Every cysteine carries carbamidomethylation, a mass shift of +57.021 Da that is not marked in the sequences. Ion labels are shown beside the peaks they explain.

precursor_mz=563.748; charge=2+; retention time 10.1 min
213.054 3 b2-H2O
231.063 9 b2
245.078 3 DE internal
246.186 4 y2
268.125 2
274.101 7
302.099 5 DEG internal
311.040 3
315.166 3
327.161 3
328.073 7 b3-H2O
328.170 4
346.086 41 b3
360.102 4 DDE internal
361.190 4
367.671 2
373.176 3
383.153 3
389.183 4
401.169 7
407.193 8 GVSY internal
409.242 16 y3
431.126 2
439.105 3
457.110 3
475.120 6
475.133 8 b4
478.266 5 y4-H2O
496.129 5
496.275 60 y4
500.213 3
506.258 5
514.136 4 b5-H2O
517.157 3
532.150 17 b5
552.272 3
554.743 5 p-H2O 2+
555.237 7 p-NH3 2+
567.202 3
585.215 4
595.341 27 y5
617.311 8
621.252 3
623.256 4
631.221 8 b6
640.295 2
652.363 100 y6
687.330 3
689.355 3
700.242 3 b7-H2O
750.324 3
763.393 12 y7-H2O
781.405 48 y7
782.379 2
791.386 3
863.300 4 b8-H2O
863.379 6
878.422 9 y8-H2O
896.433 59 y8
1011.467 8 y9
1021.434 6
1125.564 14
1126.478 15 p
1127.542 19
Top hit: DDDEGVSYVK [99%]
Elemental formula: C47H71N11O21
Theoretical neutral mass: 1125.4826 Da
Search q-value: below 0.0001
Observed mass: 1125.481 Da
Order not fixed by the main ion series: V9-K10

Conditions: The sample originates from Akkermansia muciniphila ATCC BAA-835. Sample details: strain: ATCC BAA-835; treatment: monoculture; medium: BHI base medium; material: cell pellet; time: 24 h. Protease used: trypsin. Spectrometer: timsTOF Pro.